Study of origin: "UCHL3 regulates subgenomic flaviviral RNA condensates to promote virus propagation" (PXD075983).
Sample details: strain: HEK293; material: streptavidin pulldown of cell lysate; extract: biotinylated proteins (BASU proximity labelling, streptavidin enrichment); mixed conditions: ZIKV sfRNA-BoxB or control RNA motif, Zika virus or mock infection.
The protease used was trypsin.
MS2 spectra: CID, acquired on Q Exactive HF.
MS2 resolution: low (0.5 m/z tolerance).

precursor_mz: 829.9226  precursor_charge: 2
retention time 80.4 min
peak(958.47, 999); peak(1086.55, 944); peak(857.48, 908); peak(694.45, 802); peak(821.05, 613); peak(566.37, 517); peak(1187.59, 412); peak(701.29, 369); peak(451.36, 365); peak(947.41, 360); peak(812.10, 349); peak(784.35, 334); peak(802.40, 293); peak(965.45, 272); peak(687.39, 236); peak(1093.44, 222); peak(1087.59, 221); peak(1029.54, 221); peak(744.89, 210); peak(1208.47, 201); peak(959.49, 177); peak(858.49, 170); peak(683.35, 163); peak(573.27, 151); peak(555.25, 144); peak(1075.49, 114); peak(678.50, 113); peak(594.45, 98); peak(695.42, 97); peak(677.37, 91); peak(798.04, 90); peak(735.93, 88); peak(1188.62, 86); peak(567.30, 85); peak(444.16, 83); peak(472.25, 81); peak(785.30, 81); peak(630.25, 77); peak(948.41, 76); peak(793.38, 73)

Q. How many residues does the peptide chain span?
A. Its length is 12 residues.

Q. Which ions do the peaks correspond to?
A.
m/z 444.16: a4
m/z 451.36: y1
m/z 472.25: b4
m/z 555.25: b5-18
m/z 566.37: y2
m/z 567.30: y2 iso1
m/z 573.27: b5
m/z 594.45: y8^2+
m/z 630.25: b6
m/z 677.37: y3-17
m/z 678.50: y9-18^2+
m/z 683.35: b7-18
m/z 687.39: y9^2+
m/z 694.45: y3
m/z 695.42: y3 iso1
m/z 701.29: b7
m/z 744.89: y10^2+
m/z 784.35: b8-18
m/z 785.30: b8-18 iso1
m/z 802.40: b8
m/z 821.05: p-18^2+
m/z 857.48: y4
m/z 858.49: y4 iso1
m/z 947.41: b9-18
m/z 958.47: y5
m/z 959.49: y5 iso1
m/z 965.45: b9
m/z 1029.54: y6
m/z 1075.49: b10-18
m/z 1086.55: y7
m/z 1087.59: y7 iso1
m/z 1093.44: b10
m/z 1187.59: y8
m/z 1188.62: y8 iso1
m/z 1208.47: b11

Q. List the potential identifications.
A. VADWTGATYQDK(+304.21) (very strong)

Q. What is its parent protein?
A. Eukaryotic translation initiation factor 3 subunit D (EIF3D, O15371), residues 42 to 53.

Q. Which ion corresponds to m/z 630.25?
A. m/z 630.25 is b6: the first 6 residues (VADWTG), charge 1+.

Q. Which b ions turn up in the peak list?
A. b4, b5, b6, b7, b8, b9, b10 and b11.